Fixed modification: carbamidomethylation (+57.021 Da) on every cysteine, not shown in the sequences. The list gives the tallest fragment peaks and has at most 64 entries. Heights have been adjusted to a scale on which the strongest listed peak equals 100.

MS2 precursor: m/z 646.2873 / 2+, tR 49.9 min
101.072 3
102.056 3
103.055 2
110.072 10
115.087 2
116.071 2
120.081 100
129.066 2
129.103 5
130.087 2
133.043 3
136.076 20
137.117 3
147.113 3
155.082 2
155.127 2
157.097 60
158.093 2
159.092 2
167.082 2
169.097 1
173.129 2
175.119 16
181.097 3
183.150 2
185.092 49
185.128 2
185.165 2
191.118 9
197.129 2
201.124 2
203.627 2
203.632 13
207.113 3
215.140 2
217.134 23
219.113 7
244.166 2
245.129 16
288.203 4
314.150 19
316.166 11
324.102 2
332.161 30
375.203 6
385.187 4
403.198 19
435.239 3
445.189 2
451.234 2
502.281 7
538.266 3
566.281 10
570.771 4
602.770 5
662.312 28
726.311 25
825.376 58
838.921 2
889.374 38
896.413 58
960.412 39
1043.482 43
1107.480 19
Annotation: immonium F (120.081), immonium C(cam) (133.043), immonium Y (136.076), a2 (157.097), y1-NH3 (158.093), b2-H2O (167.082), y1 (175.119), b2 (185.092), int(FA-CO) (191.118), int(PF-CO) (217.134), int(FA) (219.113), int(PF) (245.129), y2 (288.203), b3-H2O (314.150), int(PFA) (316.166), int(YC) (324.102), b3 (332.161), a4 (375.203), b4-H2O (385.187), b4 (403.198), y3 (435.239), y6²⁺ (445.189), y4-CH4SO (502.281), y4 (566.281), y9-CH4SO²⁺ (570.771), y9²⁺ (602.770), y5-CH4SO (662.312), y5 (726.311), y6-CH4SO (825.376), y6 (889.374), y7-CH4SO (896.413), y7 (960.412), y8-CH4SO (1043.482), y8 (1107.480)
Proposed peptide: SPFAYCMM[Oxidation]IR - 90%; alternatively SPFAYCM[Oxidation]MIR - 10%
Too few site-determining ions to place the modification firmly.
Formula: C56H86N14O15S3 | Calculated mass: 1290.5559 Da | Precursor mass error: +3.2 ppm | Bond coverage: 9 of 9 | From protein: Coatomer subunit gamma-1 (COPG1, Q9Y678) | Protein's organism: Homo sapiens | Observed mass: 1290.560 Da | Order taken from the database: none

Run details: Sample organism: Homo sapiens. Sample conditions: strain: HEK293; material: cells; method: SILAC labelling; fraction: 07. enzyme=trypsin. Fragmentation technique: HCD.